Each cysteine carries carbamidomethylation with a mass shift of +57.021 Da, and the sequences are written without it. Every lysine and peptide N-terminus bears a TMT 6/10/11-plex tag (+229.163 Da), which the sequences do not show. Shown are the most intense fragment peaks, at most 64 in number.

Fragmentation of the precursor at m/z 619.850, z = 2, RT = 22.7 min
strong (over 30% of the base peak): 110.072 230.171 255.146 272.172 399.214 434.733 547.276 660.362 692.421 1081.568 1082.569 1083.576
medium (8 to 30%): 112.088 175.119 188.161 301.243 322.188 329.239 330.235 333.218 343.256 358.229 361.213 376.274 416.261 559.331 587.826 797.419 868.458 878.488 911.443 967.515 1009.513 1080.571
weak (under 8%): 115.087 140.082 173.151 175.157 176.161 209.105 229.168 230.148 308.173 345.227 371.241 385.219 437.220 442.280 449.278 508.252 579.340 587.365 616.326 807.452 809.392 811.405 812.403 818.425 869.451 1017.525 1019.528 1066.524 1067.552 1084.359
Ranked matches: {"MADLHAVPR": 0.99}
Modifications: only the fixed ones
Elemental formula: C51[13C]4H92N15[15N]O14S
Explained intensity: 60%
Bonds covered: 8 of 8
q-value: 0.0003
Protein: Dihydropyrimidinase-related protein 3 (DPYSL3, Q14195)
Residues: 488-496
Measured neutral mass: 1237.685 Da
Residues whose order the peaks leave open: none
Ion assignments: 230.171 -> whole tag | 547.276 -> b3 | 110.072 -> H immonium | 692.421 -> y6 | 660.362 -> b4 | 399.214 -> b5(2+) | 434.733 -> b6(2+) | 272.172 -> y2 | 255.146 -> y2-NH3 | 797.419 -> b5 | 175.119 -> y1 | 868.458 -> b6 | 878.488 -> y8 | 361.213 -> b1 | 333.218 -> a1 | 112.088 -> R-NH3 immonium | 322.188 -> int. LHA | 579.340 -> y5 | 442.280 -> y4 | 371.241 -> y3 | 308.173 -> int. HAV | 807.452 -> y7 | 209.105 -> int. HA

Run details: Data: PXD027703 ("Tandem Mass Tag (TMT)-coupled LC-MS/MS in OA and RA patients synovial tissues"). The sample was obtained from Homo sapiens. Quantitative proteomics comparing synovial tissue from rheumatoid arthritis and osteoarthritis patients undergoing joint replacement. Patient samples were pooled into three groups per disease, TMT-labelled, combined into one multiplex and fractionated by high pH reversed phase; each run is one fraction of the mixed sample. Sample details: run type: fraction series; material: synovial tissue; mixed groups: rheumatoid arthritis pools and osteoarthritis pools; extract: high pH reversed-phase peptide fraction. Proteins were cut into peptides with trypsin. Setup: Q Exactive, HCD.